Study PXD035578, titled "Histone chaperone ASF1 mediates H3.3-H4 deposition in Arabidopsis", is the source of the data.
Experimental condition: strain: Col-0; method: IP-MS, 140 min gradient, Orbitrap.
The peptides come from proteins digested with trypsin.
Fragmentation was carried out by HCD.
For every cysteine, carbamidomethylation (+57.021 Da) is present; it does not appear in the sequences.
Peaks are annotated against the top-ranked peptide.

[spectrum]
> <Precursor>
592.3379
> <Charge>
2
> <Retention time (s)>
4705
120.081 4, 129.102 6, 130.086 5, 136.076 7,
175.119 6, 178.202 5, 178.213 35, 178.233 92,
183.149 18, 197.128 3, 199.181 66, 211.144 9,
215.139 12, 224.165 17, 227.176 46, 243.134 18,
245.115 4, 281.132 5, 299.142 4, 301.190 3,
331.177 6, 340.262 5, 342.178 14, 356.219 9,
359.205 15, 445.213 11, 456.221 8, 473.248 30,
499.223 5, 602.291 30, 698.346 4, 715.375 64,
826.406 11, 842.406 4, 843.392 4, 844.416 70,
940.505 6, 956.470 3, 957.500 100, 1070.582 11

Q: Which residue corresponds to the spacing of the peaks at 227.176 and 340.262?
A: The gap equals 113.086 and corresponds to leucine or isoleucine (L/I), which has a residue mass of 113.084.

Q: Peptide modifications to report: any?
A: Negative.

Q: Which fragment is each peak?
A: 175.119 y1 +R, 359.205 y3 +PS, 473.248 y4 +N, 602.291 y5 +E, 715.375 y6 +L, 844.416 y7 +E, 957.500 y8 +L, 1070.582 y9 +L, 227.176 b2 +LL, 340.262 b3 +L, 342.178 y3-NH3, 456.221 y4-NH3, 698.346 y6-NH3, 826.406 y7-H2O, 199.181 a2, 215.139 internal LE-CO, 243.134 internal LE, 356.219 internal LLE

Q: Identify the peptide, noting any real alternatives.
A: LLLELENPSR - confident

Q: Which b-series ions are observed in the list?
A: b2 and b3.

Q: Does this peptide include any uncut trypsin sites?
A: None present.

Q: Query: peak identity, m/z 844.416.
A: Peak m/z 844.416 -> y7: the last 7 residues (ELENPSR), charge 1+.